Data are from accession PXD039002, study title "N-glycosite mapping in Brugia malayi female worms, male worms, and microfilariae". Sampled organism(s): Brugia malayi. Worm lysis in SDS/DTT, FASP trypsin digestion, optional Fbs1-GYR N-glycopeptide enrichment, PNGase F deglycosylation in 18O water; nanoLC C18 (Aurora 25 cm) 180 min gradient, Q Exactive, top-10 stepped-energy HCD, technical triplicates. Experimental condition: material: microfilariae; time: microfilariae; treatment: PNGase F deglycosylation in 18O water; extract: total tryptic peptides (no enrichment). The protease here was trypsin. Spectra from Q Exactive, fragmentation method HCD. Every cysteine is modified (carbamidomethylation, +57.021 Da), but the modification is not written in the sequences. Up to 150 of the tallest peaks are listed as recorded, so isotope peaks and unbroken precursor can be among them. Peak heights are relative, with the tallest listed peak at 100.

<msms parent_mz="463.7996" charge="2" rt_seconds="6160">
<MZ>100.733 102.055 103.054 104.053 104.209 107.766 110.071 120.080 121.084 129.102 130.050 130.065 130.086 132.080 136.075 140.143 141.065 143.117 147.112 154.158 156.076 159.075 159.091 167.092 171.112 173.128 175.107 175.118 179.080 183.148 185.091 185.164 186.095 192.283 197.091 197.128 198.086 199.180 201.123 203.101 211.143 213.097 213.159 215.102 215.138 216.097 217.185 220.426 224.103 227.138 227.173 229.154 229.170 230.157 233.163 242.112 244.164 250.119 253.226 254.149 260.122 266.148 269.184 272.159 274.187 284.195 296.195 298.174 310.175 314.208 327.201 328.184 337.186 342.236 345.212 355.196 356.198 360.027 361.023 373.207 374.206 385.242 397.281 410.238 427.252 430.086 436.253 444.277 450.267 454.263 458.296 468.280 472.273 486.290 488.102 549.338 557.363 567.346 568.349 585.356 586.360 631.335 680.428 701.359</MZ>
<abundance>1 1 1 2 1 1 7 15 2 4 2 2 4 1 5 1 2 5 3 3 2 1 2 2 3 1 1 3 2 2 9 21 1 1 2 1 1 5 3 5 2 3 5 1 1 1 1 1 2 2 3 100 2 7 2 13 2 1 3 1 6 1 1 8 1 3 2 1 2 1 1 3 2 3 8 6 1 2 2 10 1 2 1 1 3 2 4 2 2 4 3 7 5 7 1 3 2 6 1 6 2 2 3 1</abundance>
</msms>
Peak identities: y2 +PL at 229.154; y3 +I at 342.236; b2 +LV at 213.159; b3 +T at 314.208; b5 +TG at 472.273; b6 +I at 585.356; y2-H2O at 211.143; b3-H2O at 296.195; b5-H2O at 454.263; b6-H2O at 567.346; b7-H2O at 680.428; a2 at 185.164; a5 at 444.277; a6 at 557.363; TTG-H2O internal at 242.112; TGI-H2O internal at 254.149; TTG internal at 260.122; TGI internal at 272.159; GII internal at 284.195; TTGI internal at 373.207; TGII internal at 385.242; y2 isotope at 230.157; TTGI internal isotope at 374.206; b6-H2O isotope at 568.349; b6 isotope at 586.360
Leading candidate: LVTTGIIPL
Conf.: fairly confident
Calculated monoisotopic mass: 925.5848 Da | Error: -0.2 ppm | Bond coverage: 5 of 8 | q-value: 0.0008 | Protein: BMA-HSR-9, isoform c (Bma-hsr-9, A0A1P6C612) | Protein positions: 651-659 | Protein's organism: Brugia malayi | Measured neutral mass: 925.585 Da